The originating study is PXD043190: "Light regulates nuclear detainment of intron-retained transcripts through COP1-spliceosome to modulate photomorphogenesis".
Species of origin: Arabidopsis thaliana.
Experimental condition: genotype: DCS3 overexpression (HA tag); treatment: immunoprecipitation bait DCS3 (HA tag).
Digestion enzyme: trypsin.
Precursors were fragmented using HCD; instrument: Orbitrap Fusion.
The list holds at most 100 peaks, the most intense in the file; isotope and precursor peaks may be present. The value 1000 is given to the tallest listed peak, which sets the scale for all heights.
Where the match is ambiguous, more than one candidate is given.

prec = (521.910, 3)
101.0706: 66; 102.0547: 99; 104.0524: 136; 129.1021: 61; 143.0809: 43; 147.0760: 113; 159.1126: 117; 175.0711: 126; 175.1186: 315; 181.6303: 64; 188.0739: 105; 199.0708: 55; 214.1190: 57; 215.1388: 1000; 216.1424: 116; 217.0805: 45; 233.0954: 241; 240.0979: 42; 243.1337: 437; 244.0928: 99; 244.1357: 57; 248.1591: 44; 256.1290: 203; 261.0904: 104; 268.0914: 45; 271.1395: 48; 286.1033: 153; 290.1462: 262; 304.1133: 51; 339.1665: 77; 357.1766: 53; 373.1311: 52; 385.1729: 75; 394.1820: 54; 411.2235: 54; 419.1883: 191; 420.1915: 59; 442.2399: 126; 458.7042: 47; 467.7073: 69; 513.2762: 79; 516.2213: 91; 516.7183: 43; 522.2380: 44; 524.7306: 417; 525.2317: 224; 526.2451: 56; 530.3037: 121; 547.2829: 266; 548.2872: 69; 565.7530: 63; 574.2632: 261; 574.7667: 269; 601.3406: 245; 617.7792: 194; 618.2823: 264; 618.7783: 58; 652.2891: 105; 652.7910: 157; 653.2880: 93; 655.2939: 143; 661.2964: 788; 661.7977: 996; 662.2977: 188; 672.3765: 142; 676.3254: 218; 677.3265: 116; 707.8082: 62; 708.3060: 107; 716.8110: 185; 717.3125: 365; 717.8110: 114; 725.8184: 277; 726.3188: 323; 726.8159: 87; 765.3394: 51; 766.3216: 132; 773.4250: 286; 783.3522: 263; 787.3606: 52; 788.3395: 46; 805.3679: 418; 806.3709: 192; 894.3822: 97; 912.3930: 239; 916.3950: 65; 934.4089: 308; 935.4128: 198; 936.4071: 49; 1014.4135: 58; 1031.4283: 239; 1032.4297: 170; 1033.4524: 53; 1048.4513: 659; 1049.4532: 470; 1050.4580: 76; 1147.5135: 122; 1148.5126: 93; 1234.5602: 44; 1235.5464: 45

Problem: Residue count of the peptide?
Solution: A total of 13 residues.

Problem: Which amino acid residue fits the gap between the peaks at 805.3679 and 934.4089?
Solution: Gap of 129.0410 observed, consistent with residue mass 129.0426 for glutamate (E).

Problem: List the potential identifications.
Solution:
- IESSVNEEEKEDR 0.99

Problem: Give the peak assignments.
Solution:
* 102.05 = imm(E)
* 147.08 = int. SS-28
* 175.07 = int. SS
* 175.12 = y1
* 199.07 = int. ES-18
* 214.12 = int. VN
* 215.14 = a2
* 216.14 = a2 iso1
* 217.08 = int. ES
* 243.13 = b2
* 244.09 = int. NE
* 244.14 = b2 iso1
* 286.10 = int. ESS-18
* 290.15 = y2
* 304.11 = int. ESS
* 394.18 = y6-18^2
* 419.19 = y3
* 420.19 = y3 iso1
* 458.70 = y7-18^2
* 467.71 = y7^2
* 516.22 = y8-17^2
* 516.72 = y8-17^2 iso1
* 524.73 = y8^2
* 525.23 = y8^2 iso1
* 547.28 = y4
* 548.29 = y4 iso1
* 565.75 = y9-17^2
* 574.26 = y9^2
* 574.77 = y9^2 iso1
* 617.78 = y10^2
* 618.28 = y10^2 iso1
* 618.78 = y10^2 iso2
* 652.29 = y11-18^2
* 652.79 = y11-18^2 iso1
* 653.29 = y11-18^2 iso2
* 661.30 = y11^2
* 661.80 = y11^2 iso1
* 662.30 = y11^2 iso2
* 676.33 = y5
* 677.33 = y5 iso1
* 716.81 = y12-18^2
* 725.82 = y12^2
* 726.32 = y12^2 iso1
* 726.82 = y12^2 iso2
* 787.36 = y6-18
* 788.34 = y6-17
* 805.37 = y6
* 806.37 = y6 iso1
* 916.40 = y7-18
* 934.41 = y7
* 935.41 = y7 iso1
* 1031.43 = y8-17
* 1032.43 = y8-17 iso1
* 1048.45 = y8
* 1049.45 = y8 iso1
* 1050.46 = y8 iso2
* 1147.51 = y9
* 1148.51 = y9 iso1
* 1234.56 = y10

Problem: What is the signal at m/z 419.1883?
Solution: That's y3 at m/z 419.1883, in other words the last 3 residues (EDR), charge 1+.

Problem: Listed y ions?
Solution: y1, y2, y3, y4, y5, y6, y7, y8, y9, y10, y11 and y12.

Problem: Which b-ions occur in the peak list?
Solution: b2.

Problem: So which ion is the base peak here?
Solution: The peak at m/z 215.1388 comes from a2, that is, the first 2 residues (IE), charge 1+, minus CO.